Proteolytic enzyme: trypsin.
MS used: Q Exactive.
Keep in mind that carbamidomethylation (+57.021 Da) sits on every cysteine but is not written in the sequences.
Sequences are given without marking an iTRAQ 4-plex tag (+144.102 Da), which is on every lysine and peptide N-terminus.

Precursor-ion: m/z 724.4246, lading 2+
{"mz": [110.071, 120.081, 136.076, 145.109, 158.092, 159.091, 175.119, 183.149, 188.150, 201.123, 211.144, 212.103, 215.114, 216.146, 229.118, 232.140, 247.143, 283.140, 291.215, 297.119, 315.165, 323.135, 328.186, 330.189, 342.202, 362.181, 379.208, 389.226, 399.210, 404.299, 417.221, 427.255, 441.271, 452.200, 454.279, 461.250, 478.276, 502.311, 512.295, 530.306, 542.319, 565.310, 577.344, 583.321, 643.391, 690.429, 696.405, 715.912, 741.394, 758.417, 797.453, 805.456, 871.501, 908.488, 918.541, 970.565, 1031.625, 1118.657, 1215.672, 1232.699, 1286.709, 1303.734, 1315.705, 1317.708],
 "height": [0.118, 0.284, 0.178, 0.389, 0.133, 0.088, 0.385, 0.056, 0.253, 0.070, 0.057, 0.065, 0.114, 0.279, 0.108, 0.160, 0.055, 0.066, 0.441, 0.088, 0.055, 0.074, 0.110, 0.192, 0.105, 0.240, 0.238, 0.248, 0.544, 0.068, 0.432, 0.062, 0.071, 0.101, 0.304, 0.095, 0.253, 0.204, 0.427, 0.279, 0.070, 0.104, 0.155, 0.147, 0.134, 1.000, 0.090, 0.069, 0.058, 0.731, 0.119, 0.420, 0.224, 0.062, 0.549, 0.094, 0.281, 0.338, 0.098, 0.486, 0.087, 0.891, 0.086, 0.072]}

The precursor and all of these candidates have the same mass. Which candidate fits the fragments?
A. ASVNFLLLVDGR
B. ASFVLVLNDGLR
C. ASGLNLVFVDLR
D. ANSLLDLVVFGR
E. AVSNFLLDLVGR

Option D: ANSLLDLVVFGR.

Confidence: 99%
Fragment assignments:
120.081  imm F
145.109  tag ion
158.092  y1-NH3
175.119  y1
188.150  a1
201.123  internal SL
215.114  y2-NH3
216.146  b1
229.118  internal LD
232.140  y2
247.143  internal VF
315.165  internal NSL
328.186  internal DLV
330.189  b2
342.202  internal LLD
362.181  y3-NH3
379.208  y3
389.226  a3
399.210  b3-H2O
417.221  b3
427.255  internal DLVV
441.271  internal LDLV
461.250  y4-NH3
478.276  y4
502.311  a4
512.295  b4-H2O
530.306  b4
577.344  y5
643.391  b5
690.429  y6
715.912  p-NH3++
741.394  b6-NH3
758.417  b6
805.456  y7
871.501  b7
918.541  y8
970.565  b8
1031.625  y9
1118.657  y10
1215.672  y11-NH3
1232.699  y11